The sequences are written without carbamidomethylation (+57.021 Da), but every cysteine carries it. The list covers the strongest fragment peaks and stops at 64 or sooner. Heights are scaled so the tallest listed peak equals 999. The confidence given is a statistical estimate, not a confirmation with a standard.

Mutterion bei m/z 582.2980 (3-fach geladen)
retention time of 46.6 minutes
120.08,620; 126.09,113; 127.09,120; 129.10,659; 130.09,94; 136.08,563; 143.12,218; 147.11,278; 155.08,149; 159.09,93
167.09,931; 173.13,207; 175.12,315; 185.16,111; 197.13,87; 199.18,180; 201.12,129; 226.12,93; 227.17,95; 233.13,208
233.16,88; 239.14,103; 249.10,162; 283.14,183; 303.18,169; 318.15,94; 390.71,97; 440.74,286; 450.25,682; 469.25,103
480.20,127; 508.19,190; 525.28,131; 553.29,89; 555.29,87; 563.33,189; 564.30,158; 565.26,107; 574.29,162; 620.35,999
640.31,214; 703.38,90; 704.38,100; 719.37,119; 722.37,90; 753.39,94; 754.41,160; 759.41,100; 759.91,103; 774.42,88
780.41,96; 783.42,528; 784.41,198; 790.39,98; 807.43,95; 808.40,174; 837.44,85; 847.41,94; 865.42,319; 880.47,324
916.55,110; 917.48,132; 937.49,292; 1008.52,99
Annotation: {"Imm-F": 120.08, "int GP-CO": 127.09, "Imm-Y": 136.08, "int GP": 155.08, "y1+": 175.12, "int GPA": 226.12, "b5-H2O++": 283.14, "y3+": 303.18, "int YGP": 318.15, "y8++": 440.74, "y4+": 450.25, "y9++": 469.25, "y11++": 553.29, "y5+": 563.33, "y6+": 620.35, "b6+": 640.31, "y7+": 783.42, "b8-H2O+": 790.39, "b8+": 808.40, "b9-H2O+": 847.41, "b9+": 865.42, "y8+": 880.47, "y9+": 937.49, "y10+": 1008.52}
Top candidate: GSKFYGPAGPYGIFAGR
Certainty: very strong
Mods: none
Calculated monoisotopic mass: 1743.8733 Da
Cleavages seen: 10 of 16
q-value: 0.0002
Species: Homo sapiens
Measured neutral mass: 1743.872 Da
Order not fixed by the main ion series: G1-G6, A15-G16

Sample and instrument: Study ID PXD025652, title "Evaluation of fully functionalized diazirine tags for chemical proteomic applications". The analysed material came from Homo sapiens. Proteolysis: trypsin. Setup: Orbitrap Fusion Lumos, HCD.